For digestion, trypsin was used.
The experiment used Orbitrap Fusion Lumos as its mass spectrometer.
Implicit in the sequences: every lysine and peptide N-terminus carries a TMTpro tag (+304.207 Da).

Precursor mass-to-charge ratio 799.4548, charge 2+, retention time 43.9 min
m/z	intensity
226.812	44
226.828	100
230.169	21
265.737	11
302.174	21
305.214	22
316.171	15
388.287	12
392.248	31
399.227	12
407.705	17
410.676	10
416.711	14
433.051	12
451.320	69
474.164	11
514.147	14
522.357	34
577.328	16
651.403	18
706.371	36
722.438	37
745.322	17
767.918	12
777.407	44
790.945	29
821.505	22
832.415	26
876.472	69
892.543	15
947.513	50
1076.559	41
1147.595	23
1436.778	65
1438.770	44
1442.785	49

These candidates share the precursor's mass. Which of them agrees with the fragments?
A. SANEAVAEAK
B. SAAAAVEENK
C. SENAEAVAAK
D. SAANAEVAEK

A fits best. Number of matched b and y ions: 14 for A, 3 for B, 7 for C and 5 for D.

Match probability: 99%
Interpreted peaks:
m/z 451.320: y1
m/z 522.357: y2
m/z 651.403: y3
m/z 722.438: y4
m/z 821.505: y5
m/z 892.543: y6
m/z 392.248: b1
m/z 577.328: b3
m/z 706.371: b4
m/z 777.407: b5
m/z 876.472: b6
m/z 947.513: b7
m/z 1076.559: b8
m/z 1147.595: b9
m/z 790.945: p-NH3²⁺
m/z 305.214: cleaved tag